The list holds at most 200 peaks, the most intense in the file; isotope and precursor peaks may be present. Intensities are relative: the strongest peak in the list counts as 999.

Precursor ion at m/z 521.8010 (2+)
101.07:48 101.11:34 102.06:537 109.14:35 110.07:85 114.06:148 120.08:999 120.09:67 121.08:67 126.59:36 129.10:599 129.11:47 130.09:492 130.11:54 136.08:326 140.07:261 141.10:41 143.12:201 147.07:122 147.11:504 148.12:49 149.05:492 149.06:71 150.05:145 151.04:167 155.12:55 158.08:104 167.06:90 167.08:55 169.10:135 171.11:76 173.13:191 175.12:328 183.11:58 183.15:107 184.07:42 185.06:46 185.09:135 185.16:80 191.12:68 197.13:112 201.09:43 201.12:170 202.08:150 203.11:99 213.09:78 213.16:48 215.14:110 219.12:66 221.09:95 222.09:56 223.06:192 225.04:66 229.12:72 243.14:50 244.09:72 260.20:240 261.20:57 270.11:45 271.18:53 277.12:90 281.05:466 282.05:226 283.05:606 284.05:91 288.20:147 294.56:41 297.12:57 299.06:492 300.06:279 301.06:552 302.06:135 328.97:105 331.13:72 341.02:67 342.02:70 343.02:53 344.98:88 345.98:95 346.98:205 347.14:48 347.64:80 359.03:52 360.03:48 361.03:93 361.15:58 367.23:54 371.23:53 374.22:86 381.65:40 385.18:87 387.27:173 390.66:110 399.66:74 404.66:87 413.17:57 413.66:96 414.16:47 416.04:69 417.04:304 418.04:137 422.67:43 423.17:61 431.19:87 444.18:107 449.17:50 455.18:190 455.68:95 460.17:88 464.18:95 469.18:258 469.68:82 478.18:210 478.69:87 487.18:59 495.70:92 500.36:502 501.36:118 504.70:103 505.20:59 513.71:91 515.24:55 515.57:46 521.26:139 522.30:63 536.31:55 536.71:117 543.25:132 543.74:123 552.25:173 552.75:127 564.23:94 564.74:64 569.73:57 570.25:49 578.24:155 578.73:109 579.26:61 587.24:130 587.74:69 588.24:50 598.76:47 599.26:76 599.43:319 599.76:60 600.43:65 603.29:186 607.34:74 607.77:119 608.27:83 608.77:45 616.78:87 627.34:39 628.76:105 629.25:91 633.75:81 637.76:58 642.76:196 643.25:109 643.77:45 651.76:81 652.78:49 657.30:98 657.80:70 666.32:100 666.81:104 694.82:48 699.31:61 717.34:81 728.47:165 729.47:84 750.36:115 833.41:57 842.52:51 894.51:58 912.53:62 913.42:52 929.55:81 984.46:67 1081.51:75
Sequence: [Acetyl]-ASNEVLVLR (high)
PTMs: acetylation on the N-terminus; Monoisotopic mass: 1041.5819 Da; Share of listed intensity explained: 14%; Cleavages seen: 8 of 8; Source protein: Small ribosomal subunit protein RACK1 (ASC1, P38011); Order not shown by the fragments: none
Assigned peaks: 102.06 (imm E); 500.36 (y4); 175.12 (y1); 599.43 (y5); 387.27 (y3); 728.47 (y6); 114.06 (b1); 288.20 (y2); 543.25 (b5); 501.36 (y4 13C); 444.18 (b4); 729.47 (y6 13C); 929.55 (y8); 600.43 (y5 13C); 912.53 (y8-17); 297.12 (b3-18); 271.18 (y2-17); 842.52 (y7); 129.11 (imm R); 201.09 (b2)

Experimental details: Organism(s): Saccharomyces cerevisiae. Experimental condition: material: mitochondria; genotype: fmp40 deletion; method: Orbitrap Exploris 480, DDA positive mode. The protease used was trypsin. Fragmentation type: HCD.